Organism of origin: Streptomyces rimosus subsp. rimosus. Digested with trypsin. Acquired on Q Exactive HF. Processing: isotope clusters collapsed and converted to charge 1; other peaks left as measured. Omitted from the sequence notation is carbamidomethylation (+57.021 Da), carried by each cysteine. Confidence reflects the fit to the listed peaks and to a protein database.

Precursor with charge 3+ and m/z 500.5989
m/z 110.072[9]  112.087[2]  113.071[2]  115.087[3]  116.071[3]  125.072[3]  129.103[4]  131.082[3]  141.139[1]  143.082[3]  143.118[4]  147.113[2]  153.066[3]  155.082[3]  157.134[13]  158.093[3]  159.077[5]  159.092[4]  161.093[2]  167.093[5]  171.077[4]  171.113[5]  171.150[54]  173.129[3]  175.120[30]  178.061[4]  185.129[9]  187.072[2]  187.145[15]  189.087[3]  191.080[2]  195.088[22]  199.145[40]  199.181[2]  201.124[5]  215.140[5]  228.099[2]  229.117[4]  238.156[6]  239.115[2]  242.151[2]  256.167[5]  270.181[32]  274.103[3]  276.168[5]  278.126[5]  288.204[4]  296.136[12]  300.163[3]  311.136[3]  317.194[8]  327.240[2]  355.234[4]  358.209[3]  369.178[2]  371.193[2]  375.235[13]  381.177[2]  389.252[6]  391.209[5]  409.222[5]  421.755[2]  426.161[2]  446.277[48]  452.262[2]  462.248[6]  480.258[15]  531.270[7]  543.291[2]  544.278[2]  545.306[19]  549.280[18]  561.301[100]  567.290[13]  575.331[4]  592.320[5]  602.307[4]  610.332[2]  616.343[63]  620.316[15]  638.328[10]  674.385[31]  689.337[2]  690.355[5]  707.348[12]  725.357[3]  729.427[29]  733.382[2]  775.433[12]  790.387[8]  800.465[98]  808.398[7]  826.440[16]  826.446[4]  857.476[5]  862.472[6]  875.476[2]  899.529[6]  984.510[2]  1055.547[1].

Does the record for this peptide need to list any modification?
No reportable modification.

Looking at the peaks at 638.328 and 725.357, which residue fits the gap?
The step is 87.029; serine (S) has residue mass 87.032 and matches it.

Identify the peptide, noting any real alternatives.
- GHTLASASTLDASIR: 0.99

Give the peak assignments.
561.30 (y5), 446.28 (y4), 674.39 (y6), 175.12 (y1), 195.09 (b2), 549.28 (b6-H2O), 480.26 (b5), 187.15 (TL-CO internal), 620.32 (b7-H2O), 375.24 (y3), 157.13 (LA-CO internal), 567.29 (b6), 775.43 (y7), 296.14 (b3), 707.35 (b8-H2O), 638.33 (b7), 110.07 (imm H), 185.13 (LA internal), 808.40 (b9-H2O), 462.25 (b5-H2O), 862.47 (y8), 167.09 (a2), 409.22 (b4), 201.12 (SI internal), 215.14 (TL internal), 159.08 (AS internal), 391.21 (b4-H2O), 278.13 (b3-H2O), 171.08 (ST-H2O internal), 288.20 (y2), 229.12 (LD internal), 158.09 (y1-NH3), 274.10 (DAS internal), 358.21 (y3-NH3), 725.36 (b8), 131.08 (AS-CO internal), 189.09 (ST internal), 173.13 (SI-CO internal), 544.28 (y5-NH3), 610.33 (a7), 452.26 (a5), 161.09 (ST-CO internal), 543.29 (y5-H2O), 239.12 (HT internal), 187.07 (DA internal), 112.09 (imm R-NH3)

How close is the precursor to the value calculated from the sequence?
The theoretical value, m/z 500.5986, yields a relative error of +0.6 ppm.

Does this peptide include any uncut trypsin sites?
No.

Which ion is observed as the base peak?
m/z 561.301 is assigned as y5, that is, the last 5 residues (DASIR), charge 1+.